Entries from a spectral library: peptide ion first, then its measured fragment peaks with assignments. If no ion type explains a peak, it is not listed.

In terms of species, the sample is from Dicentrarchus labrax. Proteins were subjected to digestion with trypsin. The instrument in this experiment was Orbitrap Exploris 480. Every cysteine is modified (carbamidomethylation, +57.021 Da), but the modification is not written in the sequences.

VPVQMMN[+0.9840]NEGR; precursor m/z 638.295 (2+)
169.13  1000 a2
175.12  779 y1
197.13  974 b2
232.14  210 y2
325.19  459 internal PVQ
361.19  242 y3
424.26  145 b4
475.23  425 y4
481.69  130 y8-H2O^2
588.76  549 y10^2
590.25  432 y5
721.29  510 y6
852.33  771 y7
963.36  282 y8-NH3
980.39  923 y8
1079.46  603 y9
1176.52  178 y10
Match confidence: very likely
Alternative assignments: VPVQMMNN[+0.9840]EGR - long shot

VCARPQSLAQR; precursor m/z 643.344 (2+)
133.04  103 imm C(cam)
158.09  116 y1-NH3
175.12  860 y1
226.12  141 internal PQ
232.11  101 a2
260.11  270 b2
286.15  129 y2-NH3
487.24  282 b4
513.79  133 y9^2
585.30  110 y10-NH3^2
634.34  167 precursor-H2O^2
634.83  343 precursor-NH3^2
799.44  1000 y7
884.48  117 a8
912.47  209 b8
938.52  128 y8-NH3
983.51  305 b9
1009.55  343 y9-NH3
1083.57  167 a10
1111.57  342 b10
Match confidence: near certain

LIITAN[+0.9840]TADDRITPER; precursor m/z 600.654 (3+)
145.10  40 internal TA-CO
173.09  42 internal TA
175.12  279 y1
187.14  156 internal IT-CO
197.13  47 internal IT-H2O
199.18  849 a2
215.14  86 internal IT
227.18  399 b2
384.19  49 y3-NH3
386.23  131 y6^2
401.22  59 y3
443.74  245 y7^2
587.30  268 y10^2
644.81  121 y11^2
680.33  247 y12^2
730.85  717 y13^2
787.40  1000 y14^2
843.94  76 y15^2
Match confidence: near certain

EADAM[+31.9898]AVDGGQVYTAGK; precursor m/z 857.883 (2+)
129.10  445 y1-H2O
130.09  159 y1-NH3
147.11  380 y1
204.13  281 y2
235.08  221 internal AM[+31.9898]
275.17  255 y3
298.10  409 b3-H2O
316.12  211 b3
350.10  232 internal DAM[+31.9898]
369.14  372 b4-H2O
376.22  444 y4
421.14  234 internal ADAM[+31.9898]
532.17  510 b5-H2O
539.29  438 y5
550.18  195 b5
603.20  236 b6-H2O
621.22  188 b6
638.35  204 y6
880.46  402 y9
995.48  1000 y10
1094.55  449 y11
1165.58  450 y12
1328.61  251 y13
Match confidence: very likely

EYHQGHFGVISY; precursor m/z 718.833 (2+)
120.08  332 imm F
136.08  1000 imm Y
182.08  450 y1
265.12  205 a2
269.11  750 y2
430.17  214 b3
469.70  548 b8-H2O^2
478.70  927 b8^2
519.23  224 b9-H2O^2
528.24  633 b9^2
752.31  245 b6
1037.46  182 b9-H2O
Match confidence: near certain